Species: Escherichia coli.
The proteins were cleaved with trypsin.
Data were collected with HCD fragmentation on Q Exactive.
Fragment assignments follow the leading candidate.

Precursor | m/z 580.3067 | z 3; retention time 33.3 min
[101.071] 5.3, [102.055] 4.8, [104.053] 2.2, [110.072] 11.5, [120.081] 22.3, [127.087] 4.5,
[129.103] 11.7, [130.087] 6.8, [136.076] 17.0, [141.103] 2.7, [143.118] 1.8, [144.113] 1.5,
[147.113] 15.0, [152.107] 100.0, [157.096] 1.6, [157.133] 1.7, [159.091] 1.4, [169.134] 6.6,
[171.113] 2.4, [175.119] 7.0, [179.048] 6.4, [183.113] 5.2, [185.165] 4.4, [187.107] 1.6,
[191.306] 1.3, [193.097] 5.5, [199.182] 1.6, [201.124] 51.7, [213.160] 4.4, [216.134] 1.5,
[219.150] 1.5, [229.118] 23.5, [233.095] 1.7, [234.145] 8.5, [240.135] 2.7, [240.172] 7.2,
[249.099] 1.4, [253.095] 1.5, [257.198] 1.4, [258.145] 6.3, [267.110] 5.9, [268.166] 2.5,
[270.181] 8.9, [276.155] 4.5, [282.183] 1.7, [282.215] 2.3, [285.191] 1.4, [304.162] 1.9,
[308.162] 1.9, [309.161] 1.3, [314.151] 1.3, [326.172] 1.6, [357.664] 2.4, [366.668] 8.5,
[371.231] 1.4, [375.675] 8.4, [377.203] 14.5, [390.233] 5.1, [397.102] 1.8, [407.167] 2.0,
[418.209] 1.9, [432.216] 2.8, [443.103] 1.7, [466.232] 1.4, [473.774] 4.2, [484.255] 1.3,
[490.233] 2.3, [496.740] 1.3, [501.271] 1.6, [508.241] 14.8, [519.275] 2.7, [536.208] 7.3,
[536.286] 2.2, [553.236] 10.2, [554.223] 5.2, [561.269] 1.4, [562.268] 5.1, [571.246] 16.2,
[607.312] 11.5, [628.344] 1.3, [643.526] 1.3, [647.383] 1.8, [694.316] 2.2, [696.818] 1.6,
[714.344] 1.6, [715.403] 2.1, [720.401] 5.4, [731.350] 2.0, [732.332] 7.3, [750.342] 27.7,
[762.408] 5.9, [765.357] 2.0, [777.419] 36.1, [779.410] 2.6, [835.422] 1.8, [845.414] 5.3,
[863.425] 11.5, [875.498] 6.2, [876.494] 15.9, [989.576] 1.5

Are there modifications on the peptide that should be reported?
Modified: yes (crotonylation on K6).

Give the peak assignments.
147.113 (y1) | 276.155 (y2) | 377.203 (y3) | 508.241 (y4) | 607.312 (y5) | 304.162 (y5(2+)) | 720.401 (y6) | 777.419 (y7) | 876.494 (y8) | 989.576 (y9) | 267.110 (b2) | 554.223 (b5) | 750.342 (b6) | 375.675 (b6(2+)) | 863.425 (b7) | 432.216 (b7(2+)) | 129.103 (y1-H2O) | 130.087 (y1-NH3) | 258.145 (y2-H2O) | 490.233 (y4-H2O) | 249.099 (b2-H2O) | 407.167 (b4-H2O) | 536.208 (b5-H2O) | 732.332 (b6-H2O) | 366.668 (b6-H2O(2+)) | 845.414 (b7-H2O) | 102.055 (a1) | 270.181 (internal LVG) | 104.053 (M immonium) | 110.072 (H immonium)

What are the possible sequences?
EHGTEK[Crotonyl]LVGLVMTEK 99%

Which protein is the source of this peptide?
Aminomethyltransferase (gcvT, Q8XD32), residues 275 to 289.

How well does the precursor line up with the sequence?
The theoretical m/z is 580.3063, which gives an error of +0.7 ppm.

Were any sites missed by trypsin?
There are none.

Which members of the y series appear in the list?
y1, y2, y3, y4, y5, y6, y7, y8 and y9.